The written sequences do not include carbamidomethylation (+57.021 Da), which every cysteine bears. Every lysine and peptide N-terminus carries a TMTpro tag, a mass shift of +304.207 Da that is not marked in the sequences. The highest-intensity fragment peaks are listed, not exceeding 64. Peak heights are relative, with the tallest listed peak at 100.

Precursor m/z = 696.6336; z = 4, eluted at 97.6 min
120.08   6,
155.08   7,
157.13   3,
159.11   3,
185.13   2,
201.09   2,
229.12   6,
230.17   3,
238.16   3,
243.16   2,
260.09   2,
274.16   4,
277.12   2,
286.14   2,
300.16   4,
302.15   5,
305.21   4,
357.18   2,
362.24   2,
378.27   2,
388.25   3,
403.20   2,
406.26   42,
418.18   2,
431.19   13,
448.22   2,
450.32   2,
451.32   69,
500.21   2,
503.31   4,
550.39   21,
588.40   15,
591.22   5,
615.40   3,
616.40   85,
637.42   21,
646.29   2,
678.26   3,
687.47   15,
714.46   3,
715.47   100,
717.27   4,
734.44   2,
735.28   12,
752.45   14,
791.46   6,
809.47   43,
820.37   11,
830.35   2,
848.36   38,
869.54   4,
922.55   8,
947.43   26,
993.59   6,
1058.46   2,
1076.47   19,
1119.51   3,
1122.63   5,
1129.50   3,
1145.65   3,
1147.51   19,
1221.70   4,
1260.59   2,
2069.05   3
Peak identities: 120.08 = Imm-F, 155.08 = internal PG, 157.13 = internal AL-CO, 185.13 = internal AL, 201.09 = internal EA, 229.12 = internal VE, 260.09 = internal GDS, 277.12 = internal FE, 286.14 = internal LGD, 300.16 = internal VEA, 302.15 = internal PGF, 305.21 = cleaved tag, 357.18 = internal ALGD, 378.27 = a1, 406.26 = b1, 418.18 = internal CSGI, 431.19 = internal PGFE, 451.32 = y1, 503.31 = b2, 550.39 = y2, 588.40 = a3, 591.22 = internal PGFEC, 616.40 = b3, 637.42 = y3, 678.26 = internal PGFECS, 687.47 = a4, 715.47 = b4, 734.44 = y4-H2O, 752.45 = y4, 791.46 = y5-H2O, 809.47 = y5, 869.54 = b6, 922.55 = y6, 993.59 = y7, 1122.63 = y8, 1145.65 = b8, 1221.70 = y9, 2069.05 = y17
Interpretation: TPLVPGFECSGIVEALGDSVK
Assignment confidence: 0.99
Elemental formula: C112[13C]14H205N25[15N]4O38S
Precursor mass error: -0.7 ppm
Bonds covered: 15 of 20
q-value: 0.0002
From protein: Vesicle amine transport 1-like (Vat1l, M0R3N4)
Protein positions: 96-116
Order not fixed by the main ion series: P5-G6, F7-E8, C9-I12

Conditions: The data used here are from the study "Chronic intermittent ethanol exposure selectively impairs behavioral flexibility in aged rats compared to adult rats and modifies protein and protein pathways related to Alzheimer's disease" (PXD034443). The sample was taken from Rattus norvegicus. Sample conditions: material: hippocampus; time: aged (70 weeks old at start); tmt mix: ethanol gavage and water gavage rats; fraction: 6. Enzyme used for proteolysis: trypsin. The instrument in this experiment was Q Exactive HF.